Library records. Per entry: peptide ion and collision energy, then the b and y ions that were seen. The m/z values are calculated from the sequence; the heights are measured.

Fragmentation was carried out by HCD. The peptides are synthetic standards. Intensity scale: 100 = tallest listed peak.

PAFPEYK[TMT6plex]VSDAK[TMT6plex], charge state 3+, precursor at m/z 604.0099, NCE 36
169.097 64 b2
316.166 10 b3
374.724 4 y5 2+
376.276 14 y1
447.313 30 y2
553.353 11 y6 2+
562.340 10 y3
634.884 25 y7 2+
649.372 21 y4
699.406 15 y8 2+
747.932 100 y9 2+
748.440 82 y5
821.466 18 y10 2+
856.985 9 y11 2+

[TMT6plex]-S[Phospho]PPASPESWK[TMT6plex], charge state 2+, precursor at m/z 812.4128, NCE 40
376.276 100 y1
397.169 65 b1
438.245 4 y5 2+
562.355 28 y2
565.806 3 y8 2+
614.332 7 y9 2+
649.387 35 y3
778.430 6 y4
875.482 44 y5
962.514 17 y6
1033.552 7 y7
1130.604 16 y8
1227.657 16 y9

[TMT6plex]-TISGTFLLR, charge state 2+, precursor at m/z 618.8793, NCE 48
175.119 100 y1
288.203 12 y2
331.218 44 b1
401.287 7 y3
444.302 27 b2
531.334 20 b3
548.355 5 y4
588.355 35 b4
649.403 2 y5
689.403 64 b5
706.425 5 y6
793.457 9 y7
836.472 16 b6
906.541 6 y8
949.556 2 b7
1062.640 4 b8

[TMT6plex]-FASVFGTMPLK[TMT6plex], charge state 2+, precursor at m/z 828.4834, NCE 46
376.276 65 y1
377.239 76 b1
448.276 67 b2
489.360 12 y2
535.308 100 b3
586.413 55 y3
634.376 35 b4
717.453 8 y4
781.445 15 b5
818.501 2 y5
838.466 20 b6
875.522 3 y6
939.514 9 b7
1022.591 1 y7

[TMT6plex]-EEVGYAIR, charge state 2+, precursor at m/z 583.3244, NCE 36
175.119 69 y1
288.203 3 y2
359.213 14 b1
488.255 33 b2
579.325 14 y5
587.324 17 b3
644.345 60 b4
678.393 28 y6
807.409 100 b5
878.446 90 b6
991.530 28 b7

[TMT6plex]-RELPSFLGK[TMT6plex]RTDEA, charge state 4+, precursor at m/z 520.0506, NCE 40
193.639 43 b1 2+
258.161 100 b2 2+
314.703 30 b3 2+
363.229 20 b4 2+
386.271 11 b1
406.745 60 b5 2+
480.279 74 b6 2+
496.310 42 b9 3+
503.280 25 y7 2+
536.821 19 b7 2+
559.822 42 y8 2+
565.332 16 b8 2+
591.273 9 y5
628.398 11 b3
633.356 61 y9 2+
676.872 97 y10 2+
725.399 93 y11 2+
781.941 23 y12 2+
812.483 11 b5
846.462 10 y13 2+

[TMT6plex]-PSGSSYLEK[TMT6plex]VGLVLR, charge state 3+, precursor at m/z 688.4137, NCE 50
175.119 100 y1
288.203 13 y2
387.271 8 y3
414.255 14 b2
471.276 14 b3
500.355 5 y4
507.355 3 y7 2+
557.377 19 y5
558.308 23 b4
645.341 44 b5
656.445 14 y6
704.398 15 b9 2+
753.932 4 b10 2+
782.443 8 b11 2+
808.404 37 b6
825.493 2 y13 2+
921.488 17 b7
1013.703 5 y7
1050.531 18 b8
1142.746 4 y8
1255.830 3 y9
1418.893 2 y10

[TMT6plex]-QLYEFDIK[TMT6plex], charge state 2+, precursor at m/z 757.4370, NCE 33
358.229 64 b1
376.276 38 y1
471.313 39 b2
489.360 100 y2
604.387 16 y3
634.376 24 b3
751.455 29 y4
763.419 33 b4
880.498 21 y5
910.487 12 b5
1025.514 80 b6
1043.561 32 y6
1138.598 13 b7
1156.645 37 y7

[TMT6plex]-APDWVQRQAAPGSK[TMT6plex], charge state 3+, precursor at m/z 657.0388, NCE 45
301.207 67 b1
309.195 6 y4 2+
376.276 25 y1
398.260 4 b2
513.287 96 b3
520.329 24 y3
541.801 6 b7 2+
605.830 4 b8 2+
617.382 100 y4
676.867 2 b10 2+
688.419 22 y5
699.366 61 b4
728.915 15 y11 2+
759.456 11 y6
786.428 2 y12 2+
797.420 3 b13 2+
798.435 28 b5
834.955 6 y13 2+
887.515 7 y7
926.493 10 b6
1281.690 3 b9

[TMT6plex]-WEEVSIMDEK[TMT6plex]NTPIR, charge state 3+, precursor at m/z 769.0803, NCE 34
175.119 42 y1
385.256 15 y3
416.250 20 b1
479.306 23 y6 2+
486.303 8 y4
543.827 100 y7 2+
545.292 18 b2
600.346 5 y5
601.341 8 y8 2+
666.861 6 y9 2+
674.335 31 b3
723.403 5 y10 2+
766.919 12 y11 2+
773.403 23 b4
816.453 16 y12 2+
853.447 8 b10 2+
860.435 19 b5
880.974 12 y13 2+
910.469 12 b11 2+
945.496 20 y14 2+
957.604 3 y6
960.992 12 b12 2+
973.519 7 b6
1066.061 15 b14 2+
1086.647 4 y7
1201.674 4 y8
1219.587 16 b8
1332.714 7 y9
1348.629 3 b9
1532.830 3 y11

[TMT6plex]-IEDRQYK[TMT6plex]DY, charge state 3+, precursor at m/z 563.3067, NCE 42
182.081 24 y1
297.108 8 y2
343.254 47 b1
372.216 28 b4 2+
436.245 7 b5 2+
472.297 59 b2
517.777 6 b6 2+
551.298 32 y6 2+
587.324 100 b3
608.812 15 y7 2+
654.366 49 y3
673.333 8 y8 2+
743.425 20 b4
817.429 35 y4
945.488 23 y5
1034.547 13 b6